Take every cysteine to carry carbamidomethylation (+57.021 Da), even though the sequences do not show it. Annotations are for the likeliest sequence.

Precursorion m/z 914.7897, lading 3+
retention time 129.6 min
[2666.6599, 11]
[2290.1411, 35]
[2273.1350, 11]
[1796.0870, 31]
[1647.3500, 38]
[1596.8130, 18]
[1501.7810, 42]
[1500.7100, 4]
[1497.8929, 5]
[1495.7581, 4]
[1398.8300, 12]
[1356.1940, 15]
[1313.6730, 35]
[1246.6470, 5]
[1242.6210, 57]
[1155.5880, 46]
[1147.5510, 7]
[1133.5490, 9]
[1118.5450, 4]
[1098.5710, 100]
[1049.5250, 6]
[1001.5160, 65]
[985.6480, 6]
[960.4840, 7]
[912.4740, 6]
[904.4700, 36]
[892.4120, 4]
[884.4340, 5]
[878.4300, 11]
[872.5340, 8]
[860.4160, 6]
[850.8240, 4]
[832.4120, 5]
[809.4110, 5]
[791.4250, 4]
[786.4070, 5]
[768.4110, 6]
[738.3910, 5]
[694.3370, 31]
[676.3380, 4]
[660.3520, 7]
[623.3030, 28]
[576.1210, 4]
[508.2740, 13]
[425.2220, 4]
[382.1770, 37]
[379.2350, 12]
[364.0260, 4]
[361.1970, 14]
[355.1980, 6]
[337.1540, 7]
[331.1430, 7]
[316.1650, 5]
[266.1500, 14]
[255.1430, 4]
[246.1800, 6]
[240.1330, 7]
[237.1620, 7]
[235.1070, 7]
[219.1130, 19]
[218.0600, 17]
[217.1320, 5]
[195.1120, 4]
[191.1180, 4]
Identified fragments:
ion	m/z
y2	361.1970
y5	660.3520
y7	904.4700
y8	1001.5160
y9	1098.5710
y10	1155.5880
y11	1242.6210
y12	1313.6730
y15	1596.8130
y22	2290.1411
b2	219.1130
b3	382.1770
b9	960.4840
b15	1500.7100
y22-NH3	2273.1350
a2	191.1180
internal PP	195.1120
internal AY	235.1070
internal APP	266.1500
internal APSV	355.1980
internal PPAL	379.2350
internal PPALE	508.2740
internal PPALED	623.3030
Peptide call: FAYAPPALEDAPSVASGPPPFGLEWR (prob. 99%)
Modifications: none
Error: -0.6 ppm
Share of listed intensity explained: 60%
Bond coverage: 13 of 25
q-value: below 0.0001
Protein match: TAP binding protein (Tapbp, A0ABK0LGP5)
Neutral mass: 2741.347 Da

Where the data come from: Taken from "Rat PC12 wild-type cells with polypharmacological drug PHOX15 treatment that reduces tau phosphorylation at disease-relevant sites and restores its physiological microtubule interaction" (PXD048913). Sample origin: Rattus norvegicus. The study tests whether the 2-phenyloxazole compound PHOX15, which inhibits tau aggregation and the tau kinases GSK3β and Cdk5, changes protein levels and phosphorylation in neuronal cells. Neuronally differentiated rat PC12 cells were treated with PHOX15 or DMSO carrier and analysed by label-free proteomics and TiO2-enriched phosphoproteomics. Enzyme used for proteolysis: trypsin. Instrument | Q Exactive.